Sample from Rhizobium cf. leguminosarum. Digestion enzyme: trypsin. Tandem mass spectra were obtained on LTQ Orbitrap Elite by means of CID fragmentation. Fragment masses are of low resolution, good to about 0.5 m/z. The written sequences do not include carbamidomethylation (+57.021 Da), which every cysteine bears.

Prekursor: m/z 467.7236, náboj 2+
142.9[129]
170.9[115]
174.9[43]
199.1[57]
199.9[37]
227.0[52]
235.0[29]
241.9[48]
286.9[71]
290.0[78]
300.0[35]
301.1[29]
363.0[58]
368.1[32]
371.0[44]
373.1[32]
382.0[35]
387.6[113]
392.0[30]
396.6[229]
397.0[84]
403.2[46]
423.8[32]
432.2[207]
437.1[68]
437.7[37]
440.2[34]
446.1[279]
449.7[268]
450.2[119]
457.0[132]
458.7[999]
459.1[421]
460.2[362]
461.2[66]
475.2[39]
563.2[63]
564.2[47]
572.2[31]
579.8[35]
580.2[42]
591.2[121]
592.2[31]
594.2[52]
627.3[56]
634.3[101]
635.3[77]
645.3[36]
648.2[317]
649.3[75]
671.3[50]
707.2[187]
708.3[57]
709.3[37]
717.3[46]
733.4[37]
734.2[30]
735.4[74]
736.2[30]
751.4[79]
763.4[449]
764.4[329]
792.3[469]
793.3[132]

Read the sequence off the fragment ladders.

Charge 2+ and m/z 467.7236 put the neutral mass of the precursor at 933.433 Da.

y series, C-terminal residue first, counted from water plus a proton (19.018):
y2 290.0: +271.0 = maybe D + R; order not shown
y3 403.2: +113.2 = L/I
y4 460.2: +57.0 = G
y5 591.2: +131.0 = M
y6 648.2: +57.0 = G
y7 735.4: +87.2 = S
y8 792.3: +56.9 = G
Final y -> MH+: 142.1 = tentatively A + A

b series, reading in from the N-terminus, initial value a proton (1.007):
b2 142.9: +141.9 = tentatively A + A
b? 475.2: +332.3 = a gap (residues unknown)
b? 645.3: +170.1 = maybe A + V, or G + L/I; order not shown
Delta mass, final b ion to full peptide (MH+ minus water): 271.1 = maybe D + R; order not shown

Result: [141.9]GSGMGL[271.0], incomplete where a mass is shown. Each L may be isoleucine.

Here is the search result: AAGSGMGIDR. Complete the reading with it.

The gap of 141.9 is AA, calculated 142.074.
The gap of 271.0 is DR, calculated 271.128.
The peptide's calculated mass is 933.434 Da.

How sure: very strong, 99%
Peak identities:
* 142.9 = b2
* 290.0 = y2
* 387.6 = y8-H2O 2+
* 396.6 = y8 2+
* 403.2 = y3
* 432.2 = y9 2+
* 457.0 = b6-H2O
* 458.7 = precursor-H2O 2+
* 460.2 = y4
* 461.2 = y4 isotope
* 475.2 = b6
* 591.2 = y5
* 592.2 = y5 isotope
* 627.3 = b8-H2O
* 645.3 = b8
* 648.2 = y6
* 649.3 = y6 isotope
* 717.3 = y7-H2O
* 735.4 = y7
* 736.2 = y7 isotope
* 792.3 = y8
* 793.3 = y8 isotope